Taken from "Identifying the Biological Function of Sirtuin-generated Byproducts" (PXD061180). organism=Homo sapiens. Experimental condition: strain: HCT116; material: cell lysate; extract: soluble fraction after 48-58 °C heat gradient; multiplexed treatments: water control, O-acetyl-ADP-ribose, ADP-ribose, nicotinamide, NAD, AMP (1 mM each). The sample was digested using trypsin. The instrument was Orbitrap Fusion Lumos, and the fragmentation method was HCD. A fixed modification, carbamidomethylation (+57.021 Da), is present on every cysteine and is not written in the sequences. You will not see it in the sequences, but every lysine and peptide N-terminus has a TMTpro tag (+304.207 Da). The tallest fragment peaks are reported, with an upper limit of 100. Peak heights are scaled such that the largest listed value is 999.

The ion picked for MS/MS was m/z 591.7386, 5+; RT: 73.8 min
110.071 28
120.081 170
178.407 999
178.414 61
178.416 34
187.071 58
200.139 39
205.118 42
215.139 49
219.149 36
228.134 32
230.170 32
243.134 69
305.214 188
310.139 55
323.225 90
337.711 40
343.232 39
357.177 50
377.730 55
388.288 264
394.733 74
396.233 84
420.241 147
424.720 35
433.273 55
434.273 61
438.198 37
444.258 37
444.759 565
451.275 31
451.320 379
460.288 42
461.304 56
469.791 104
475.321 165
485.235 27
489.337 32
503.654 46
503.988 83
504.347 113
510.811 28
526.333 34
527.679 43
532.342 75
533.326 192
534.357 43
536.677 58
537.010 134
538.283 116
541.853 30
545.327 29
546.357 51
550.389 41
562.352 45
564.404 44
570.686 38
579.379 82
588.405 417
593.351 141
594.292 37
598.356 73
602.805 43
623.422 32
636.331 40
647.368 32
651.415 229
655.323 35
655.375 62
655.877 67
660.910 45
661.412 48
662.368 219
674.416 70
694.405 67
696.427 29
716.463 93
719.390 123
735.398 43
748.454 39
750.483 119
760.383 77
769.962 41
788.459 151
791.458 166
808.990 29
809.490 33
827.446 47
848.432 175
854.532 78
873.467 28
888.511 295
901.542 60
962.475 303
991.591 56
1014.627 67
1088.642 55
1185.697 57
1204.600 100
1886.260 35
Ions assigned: 120.08 is immonium F, 305.21 is tag ion, 310.14 is PPD internal, 357.18 is ENI internal, 396.23 is y4(2+), 420.24 is b1, 438.20 is PPDQ internal, 444.76 is y5(2+), 451.32 is y1, 533.33 is b2, 562.35 is y2-NH3, 579.38 is y2, 651.42 is FAK internal, 660.91 is y6(2+), 661.41 is y6(2+) isotope, 662.37 is b3, 694.41 is y3, 696.43 is y7(2+), 719.39 is b4, 750.48 is VFAK internal, 769.96 is y8(2+), 791.46 is y4, 848.43 is b5, 888.51 is y5, 962.48 is b6, 1204.60 is b8
Match: DLEGENIEIVFAKPPDQK
P(correct): 0.99
Modifications: only the fixed ones
Formula: C115[13C]21H219N25[15N]6O40
Mass error: -0.5 ppm
Share of listed intensity explained: 41%
Bond coverage: 15 of 17
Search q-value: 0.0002
Protein match: Heterogeneous nuclear ribonucleoprotein Q (SYNCRIP, O60506)
Protein's organism: Homo sapiens
Order not shown by the fragments: I7-E8, I9-V10